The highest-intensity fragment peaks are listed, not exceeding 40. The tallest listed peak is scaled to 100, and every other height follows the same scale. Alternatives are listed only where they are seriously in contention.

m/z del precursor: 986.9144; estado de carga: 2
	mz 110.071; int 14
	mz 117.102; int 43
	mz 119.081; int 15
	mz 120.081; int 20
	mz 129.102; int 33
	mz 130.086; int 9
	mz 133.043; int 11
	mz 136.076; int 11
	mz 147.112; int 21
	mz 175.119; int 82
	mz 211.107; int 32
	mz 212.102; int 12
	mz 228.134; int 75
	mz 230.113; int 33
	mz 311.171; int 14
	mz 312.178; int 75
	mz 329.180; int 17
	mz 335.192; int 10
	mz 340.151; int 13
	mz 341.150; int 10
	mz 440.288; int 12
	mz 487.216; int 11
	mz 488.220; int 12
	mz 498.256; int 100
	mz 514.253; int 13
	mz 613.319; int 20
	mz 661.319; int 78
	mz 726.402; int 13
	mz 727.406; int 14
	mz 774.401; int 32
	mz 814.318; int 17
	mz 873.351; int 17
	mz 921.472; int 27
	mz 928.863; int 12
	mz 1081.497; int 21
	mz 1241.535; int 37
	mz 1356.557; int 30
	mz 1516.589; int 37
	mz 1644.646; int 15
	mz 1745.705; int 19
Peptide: VQTQC[Carbamidomethyl]DC[Carbamidomethyl]C[Carbamidomethyl]FLYWHR
Conf.: confident
Stretches of unproven order: V1-Q2
Fragment matches:
- 110.071: immonium H
- 120.081: immonium F
- 133.043: immonium C(cam)
- 136.076: immonium Y
- 175.119: y1+
- 211.107: b2-NH3+
- 212.102: int. QT-H2O
- 228.134: b2+
- 230.113: int. QT
- 311.171: b3-H2O+
- 312.178: y2+
- 329.180: b3+
- 498.256: y3+
- 661.319: y4+
- 774.401: y5+
- 814.318: y11-NH3++
- 873.351: y12++
- 921.472: y6+
- 928.863: y13-NH3++
- 1081.497: y7+
- 1241.535: y8+
- 1356.557: y9+
- 1516.589: y10+
- 1644.646: y11+
- 1745.705: y12+

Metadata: The sample material stems from Homo sapiens. Sample conditions: run type: fraction series; strain: MHCC97H; material: cells; health: hepatocellular carcinoma; method: Q Exactive, data-dependent LC-MS/MS. Fragmentation method: HCD.